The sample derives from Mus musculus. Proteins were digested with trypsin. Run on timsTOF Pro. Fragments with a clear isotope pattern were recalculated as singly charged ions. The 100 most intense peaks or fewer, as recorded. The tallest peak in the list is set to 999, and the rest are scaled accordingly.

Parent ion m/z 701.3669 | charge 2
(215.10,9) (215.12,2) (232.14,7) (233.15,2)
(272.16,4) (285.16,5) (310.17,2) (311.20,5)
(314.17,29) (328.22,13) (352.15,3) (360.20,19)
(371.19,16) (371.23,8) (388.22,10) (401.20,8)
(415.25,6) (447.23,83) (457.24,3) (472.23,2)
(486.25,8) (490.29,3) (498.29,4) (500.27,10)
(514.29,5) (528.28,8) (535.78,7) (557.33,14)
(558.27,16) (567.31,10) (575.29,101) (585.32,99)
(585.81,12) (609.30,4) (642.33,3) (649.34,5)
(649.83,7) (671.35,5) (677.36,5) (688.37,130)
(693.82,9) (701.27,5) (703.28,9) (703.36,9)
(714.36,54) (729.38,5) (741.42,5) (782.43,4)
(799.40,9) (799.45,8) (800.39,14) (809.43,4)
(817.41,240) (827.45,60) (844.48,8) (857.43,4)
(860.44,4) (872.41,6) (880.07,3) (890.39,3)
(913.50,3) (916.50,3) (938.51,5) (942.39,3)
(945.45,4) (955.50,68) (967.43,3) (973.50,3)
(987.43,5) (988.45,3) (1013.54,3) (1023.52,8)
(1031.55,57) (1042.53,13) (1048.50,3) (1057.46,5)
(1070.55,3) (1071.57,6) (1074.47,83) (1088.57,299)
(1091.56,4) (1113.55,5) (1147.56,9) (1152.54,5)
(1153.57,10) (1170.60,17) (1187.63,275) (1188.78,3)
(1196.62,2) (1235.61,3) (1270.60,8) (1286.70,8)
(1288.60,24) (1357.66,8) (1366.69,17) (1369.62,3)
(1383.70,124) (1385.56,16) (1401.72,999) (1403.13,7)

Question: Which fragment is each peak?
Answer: [(215.10, "b2"), (215.12, "y2-NH3"), (232.14, "y2"), (272.16, "internal GK(+86.04)"), (314.17, "b3"), (360.20, "y3"), (371.19, "b4"), (401.20, "internal GK(+86.04)E"), (447.23, "y4"), (457.24, "internal LQSQ"), (500.27, "internal VGK(+86.04)E"), (514.29, "internal GK(+86.04)EL"), (535.78, "y9-H2O 2+"), (557.33, "a5"), (558.27, "y5-NH3"), (567.31, "b5-H2O"), (575.29, "y5"), (585.32, "b5"), (671.35, "y6-NH3"), (688.37, "y6"), (714.36, "b6"), (799.40, "y7-H2O"), (799.45, "a7"), (800.39, "y7-NH3"), (809.43, "b7-H2O"), (817.41, "y7"), (827.45, "b7"), (955.50, "b8"), (1013.54, "y8-H2O"), (1031.55, "y8"), (1042.53, "b9"), (1070.55, "y9-H2O"), (1088.57, "y9"), (1153.57, "b10-NH3"), (1170.60, "b10"), (1187.63, "y10"), (1286.70, "y11")]

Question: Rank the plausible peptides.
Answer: DVVGK(+86.04)ELQSQGR
Reliability: high, 90%

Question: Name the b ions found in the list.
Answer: b2, b3, b4, b5, b6, b7, b8, b9 and b10.

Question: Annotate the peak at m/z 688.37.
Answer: The signal at m/z 688.37 corresponds to y6, namely the last 6 residues (LQSQGR), charge 1+.

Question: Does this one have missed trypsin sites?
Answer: None were missed.